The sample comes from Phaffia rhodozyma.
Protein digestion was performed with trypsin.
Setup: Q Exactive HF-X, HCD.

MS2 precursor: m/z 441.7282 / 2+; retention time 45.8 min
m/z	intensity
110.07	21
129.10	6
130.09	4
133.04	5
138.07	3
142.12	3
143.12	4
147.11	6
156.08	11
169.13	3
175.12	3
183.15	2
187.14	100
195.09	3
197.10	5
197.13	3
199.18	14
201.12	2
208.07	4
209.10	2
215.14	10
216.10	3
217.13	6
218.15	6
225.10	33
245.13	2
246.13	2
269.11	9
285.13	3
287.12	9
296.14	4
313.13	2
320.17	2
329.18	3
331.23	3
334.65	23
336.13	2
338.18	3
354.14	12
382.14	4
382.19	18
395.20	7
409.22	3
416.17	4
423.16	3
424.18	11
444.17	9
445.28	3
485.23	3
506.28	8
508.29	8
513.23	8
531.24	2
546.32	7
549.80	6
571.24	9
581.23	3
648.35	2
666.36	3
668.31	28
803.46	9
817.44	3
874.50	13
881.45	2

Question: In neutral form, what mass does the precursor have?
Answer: A neutral mass of 881.442 Da follows from (m/z − 1.00728) × 2.

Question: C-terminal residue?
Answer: The residue is arginine (R).

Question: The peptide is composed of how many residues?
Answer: Peptide length = 7 residues.

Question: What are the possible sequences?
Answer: {"TLC(+57.02)LGYR": 0.99}

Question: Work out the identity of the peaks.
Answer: y1 at 175.12, y2 at 338.18, y3 at 395.20, y4 at 508.29, y5 at 668.31, b2 at 215.14, y2-H2O at 320.17, b2-H2O at 197.13, a2 at 187.14, immonium C(cam) at 133.04
Likely also present: LISHAGSLTNLAK (3+, m/z 442.26): y1 at 147.11, y2 at 218.15, y3 at 331.23, y4 at 445.28, y5 at 546.32, b7 at 666.36, y8 at 803.46, y9 at 874.50